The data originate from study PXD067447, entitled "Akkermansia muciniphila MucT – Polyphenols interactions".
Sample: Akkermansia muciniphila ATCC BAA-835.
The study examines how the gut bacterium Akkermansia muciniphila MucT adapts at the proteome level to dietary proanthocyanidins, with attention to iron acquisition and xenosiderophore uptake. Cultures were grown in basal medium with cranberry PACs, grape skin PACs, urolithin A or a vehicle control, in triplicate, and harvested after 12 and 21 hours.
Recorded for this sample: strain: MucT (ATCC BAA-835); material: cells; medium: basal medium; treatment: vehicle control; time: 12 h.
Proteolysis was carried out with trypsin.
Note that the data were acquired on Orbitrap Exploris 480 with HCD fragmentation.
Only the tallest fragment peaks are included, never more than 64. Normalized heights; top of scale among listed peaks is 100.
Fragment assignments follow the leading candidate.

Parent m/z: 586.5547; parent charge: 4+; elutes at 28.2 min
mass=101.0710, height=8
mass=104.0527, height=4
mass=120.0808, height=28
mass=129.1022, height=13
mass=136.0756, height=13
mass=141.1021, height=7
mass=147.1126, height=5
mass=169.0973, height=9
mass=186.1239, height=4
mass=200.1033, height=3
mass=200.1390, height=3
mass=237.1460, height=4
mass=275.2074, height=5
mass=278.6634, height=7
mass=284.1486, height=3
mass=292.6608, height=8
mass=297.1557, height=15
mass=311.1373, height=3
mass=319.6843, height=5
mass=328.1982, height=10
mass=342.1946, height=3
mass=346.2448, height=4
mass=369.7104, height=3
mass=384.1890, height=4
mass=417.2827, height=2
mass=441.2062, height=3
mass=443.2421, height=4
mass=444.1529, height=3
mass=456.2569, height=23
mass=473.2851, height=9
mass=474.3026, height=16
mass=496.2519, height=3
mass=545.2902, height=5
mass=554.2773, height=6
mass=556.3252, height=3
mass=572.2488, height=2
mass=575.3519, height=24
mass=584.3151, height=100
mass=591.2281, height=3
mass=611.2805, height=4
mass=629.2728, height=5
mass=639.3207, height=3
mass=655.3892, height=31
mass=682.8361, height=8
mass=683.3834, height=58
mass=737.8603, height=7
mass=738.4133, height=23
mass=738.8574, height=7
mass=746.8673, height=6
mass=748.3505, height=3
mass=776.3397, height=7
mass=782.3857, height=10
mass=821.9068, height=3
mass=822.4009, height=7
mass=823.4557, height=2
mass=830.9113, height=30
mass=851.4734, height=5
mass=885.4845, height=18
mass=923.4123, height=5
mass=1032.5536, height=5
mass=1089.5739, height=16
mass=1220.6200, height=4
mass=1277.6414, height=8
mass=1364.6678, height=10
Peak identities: 147.1126 = y1, 275.2074 = y2, 346.2448 = y3, 417.2827 = y4, 474.3026 = y5, 575.3519 = y6, 738.4133 = y7, 369.7104 = y7(2+), 885.4845 = y8, 443.2421 = y8(2+), 1032.5536 = y9, 1089.5739 = y10, 545.2902 = y10(2+), 1220.6200 = y11, 1277.6414 = y12, 639.3207 = y12(2+), 1364.6678 = y13, 682.8361 = y13(2+), 746.8673 = y14(2+), 782.3857 = y15(2+), 830.9113 = y16(2+), 554.2773 = y16(3+), 456.2569 = b4, 584.3151 = b5, 292.6608 = b5(2+), 683.3834 = b6, 342.1946 = b6(2+), 851.4734 = b8, 129.1022 = y1-H2O, 737.8603 = y14-H2O(2+), 821.9068 = y16-H2O(2+), 822.4009 = y16-NH3(2+), 284.1486 = b5-NH3(2+), 655.3892 = a6, 141.1021 = PA-CO internal, 169.0973 = PA internal, 200.1033 = AQ internal, 200.1390 = AK internal, 297.1557 = PAQ internal, 311.1373 = FY internal, 328.1982 = GAAK internal, 384.1890 = PAQS internal, 441.2062 = PAQSG internal, 572.2488 = PAQSGM internal, 101.0710 = immonium Q, 104.0527 = immonium M, 120.0808 = immonium F, 136.0756 = immonium Y
Candidate: LRADQVPAQSGMGFFYTGAAKK, secure, 99%
Modifications: none
Calculated mass: 2342.1841 Da
Precursor error: +2.4 ppm
Share of listed intensity explained: 89%
Source protein: glycine--tRNA ligase (Amuc_1774, B2UMN6)
Position in protein: 104-125
Organism: Akkermansia muciniphila
Order taken from the database: L1-D4